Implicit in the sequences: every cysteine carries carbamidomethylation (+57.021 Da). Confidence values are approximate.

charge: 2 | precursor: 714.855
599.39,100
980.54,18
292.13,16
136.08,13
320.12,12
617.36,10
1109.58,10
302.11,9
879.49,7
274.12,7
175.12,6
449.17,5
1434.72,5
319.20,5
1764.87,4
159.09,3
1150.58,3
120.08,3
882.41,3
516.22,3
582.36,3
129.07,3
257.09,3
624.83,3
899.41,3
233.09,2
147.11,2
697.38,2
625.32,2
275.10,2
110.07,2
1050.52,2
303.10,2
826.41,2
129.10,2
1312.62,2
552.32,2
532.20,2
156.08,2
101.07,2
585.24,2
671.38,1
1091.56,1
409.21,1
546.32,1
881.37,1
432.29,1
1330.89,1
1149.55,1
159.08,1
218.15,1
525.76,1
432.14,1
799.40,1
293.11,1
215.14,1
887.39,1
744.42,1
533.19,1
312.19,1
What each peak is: 129.07 = a1+; 129.10 = y1-H2O+; 136.08 = immonium Y; 147.11 = y1+; 218.15 = y2+; 292.13 = a2+; 302.11 = b2-H2O+; 303.10 = b2-NH3+; 319.20 = y3+; 320.12 = b2+; 432.14 = b3-NH3+; 432.29 = y4+; 449.17 = b3+; 532.20 = b4-H2O+; 546.32 = y5+; 617.36 = y6+; 879.49 = y8+; 980.54 = y9+; 1109.58 = y10+
Sequence: [Acetyl]-NYETYVANITAK (0.65); alternatively anything else (0.35)
Measured neutral mass: 1427.695 Da

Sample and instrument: The sample is from Flavobacterium johnsoniae. The sample: strain: CJ1827 (streptomycin-resistant derivative of ATCC 17061); material: cell lysate; medium: Casitone Yeast Extract (CYE); extract: anti-GFP co-immunoprecipitation after DSSO cross-linking. Protease for the digest: trypsin. Mass spectrometer: Q Exactive Plus. Fragment m/z values are singly charged equivalents where a charge could be assigned, and as recorded otherwise.